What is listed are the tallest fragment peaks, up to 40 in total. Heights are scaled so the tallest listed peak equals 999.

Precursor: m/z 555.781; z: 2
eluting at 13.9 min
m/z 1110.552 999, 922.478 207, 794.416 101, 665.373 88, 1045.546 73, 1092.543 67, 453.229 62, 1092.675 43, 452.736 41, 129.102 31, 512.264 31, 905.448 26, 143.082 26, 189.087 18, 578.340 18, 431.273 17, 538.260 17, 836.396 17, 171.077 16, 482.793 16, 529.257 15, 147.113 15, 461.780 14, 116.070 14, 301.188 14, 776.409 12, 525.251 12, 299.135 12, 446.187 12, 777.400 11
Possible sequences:
#1 STQESFRQK [firm, 99%]
Modified residues: none; Formula: C46H75N15O17; Monoisotopic mass: 1109.5465 Da; Matched intensity: 84%; Cleavages seen: 8 of 8; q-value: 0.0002; Protein: Inactive tyrosine-protein kinase PRAG1 (PRAG1, Q86YV5)
Labelled peaks:
129.102 → y1-H2O
147.113 → y1
171.077 → b2-H2O
189.087 → b2
299.135 → b3-H2O
431.273 → y3
446.187 → b4
452.736 → y7-H2O++
453.229 → y7-NH3++
512.264 → y8++
578.340 → y4
665.373 → y5
776.409 → y6-H2O
794.416 → y6
836.396 → b7
905.448 → y7-NH3
922.478 → y7
1110.552 → parent

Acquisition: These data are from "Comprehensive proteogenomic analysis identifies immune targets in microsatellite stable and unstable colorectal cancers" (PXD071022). The sample under study is from Homo sapiens. Digestion enzyme: none used. These spectra were measured on Orbitrap Ascend.